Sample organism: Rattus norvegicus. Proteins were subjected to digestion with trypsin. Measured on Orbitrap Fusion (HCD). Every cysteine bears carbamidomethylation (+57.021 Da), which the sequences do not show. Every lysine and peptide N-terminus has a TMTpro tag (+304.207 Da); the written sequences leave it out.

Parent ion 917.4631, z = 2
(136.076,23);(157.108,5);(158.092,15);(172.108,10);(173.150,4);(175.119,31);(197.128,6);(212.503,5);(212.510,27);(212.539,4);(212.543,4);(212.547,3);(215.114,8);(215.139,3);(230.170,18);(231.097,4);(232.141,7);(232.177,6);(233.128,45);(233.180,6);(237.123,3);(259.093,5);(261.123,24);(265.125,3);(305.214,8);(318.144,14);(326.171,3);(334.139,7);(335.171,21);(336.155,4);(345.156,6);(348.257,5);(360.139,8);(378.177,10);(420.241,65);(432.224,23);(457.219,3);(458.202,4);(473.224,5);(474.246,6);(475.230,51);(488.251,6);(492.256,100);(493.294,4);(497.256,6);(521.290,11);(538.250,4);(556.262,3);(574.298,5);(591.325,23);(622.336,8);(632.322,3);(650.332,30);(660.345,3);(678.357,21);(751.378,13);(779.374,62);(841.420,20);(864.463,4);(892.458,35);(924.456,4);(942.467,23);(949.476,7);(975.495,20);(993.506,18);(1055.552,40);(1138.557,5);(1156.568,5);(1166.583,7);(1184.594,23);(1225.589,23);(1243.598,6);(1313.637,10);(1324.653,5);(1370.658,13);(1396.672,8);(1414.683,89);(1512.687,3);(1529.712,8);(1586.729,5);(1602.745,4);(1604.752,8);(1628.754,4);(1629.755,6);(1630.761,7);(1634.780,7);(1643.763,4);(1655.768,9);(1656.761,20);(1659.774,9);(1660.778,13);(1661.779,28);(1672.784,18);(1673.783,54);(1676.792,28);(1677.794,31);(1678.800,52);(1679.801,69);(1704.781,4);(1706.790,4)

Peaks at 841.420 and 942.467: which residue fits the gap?
The difference is 101.047, which corresponds to threonine (T), residue mass 101.048.

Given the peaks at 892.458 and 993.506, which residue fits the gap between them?
The spacing comes out at 101.048. That corresponds to threonine (T), residue mass 101.048.

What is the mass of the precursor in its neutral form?
1832.912 Da, found by subtracting 1.00728 from the m/z and multiplying the difference by 2.

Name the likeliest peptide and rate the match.
DTEELTYSVPYGR (confidence 0.99)

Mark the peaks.
136.076 (Y immonium); 157.108 (y1-H2O); 158.092 (y1-NH3); 175.119 (y1); 197.128 (int VP); 215.114 (y2-NH3); 215.139 (int LT); 231.097 (int TE); 232.141 (y2); 233.128 (int PY-CO); 259.093 (int EE); 261.123 (int PY); 305.214 (intact tag); 318.144 (int PYG); 360.139 (int TEE); 378.177 (y3-NH3); 420.241 (b1); 473.224 (int TEEL); 474.246 (y4-H2O); 475.230 (y4-NH3); 492.256 (y4); 493.294 (a2); 521.290 (b2); 574.298 (y5-NH3); 591.325 (y5); 622.336 (a3); 632.322 (b3-H2O); 650.332 (b3); 660.345 (y6-H2O); 678.357 (y6); 751.378 (a4); 779.374 (b4); 841.420 (y7); 864.463 (a5); 892.458 (b5); 924.456 (y8-H2O); 942.467 (y8); 975.495 (b6-H2O); 993.506 (b6); 1055.552 (y9); 1138.557 (b7-H2O); 1156.568 (b7); 1166.583 (y10-H2O); 1184.594 (y10); 1225.589 (b8-H2O); 1243.598 (b8); 1313.637 (y11); 1324.653 (b9-H2O); 1396.672 (y12-H2O); 1414.683 (y12)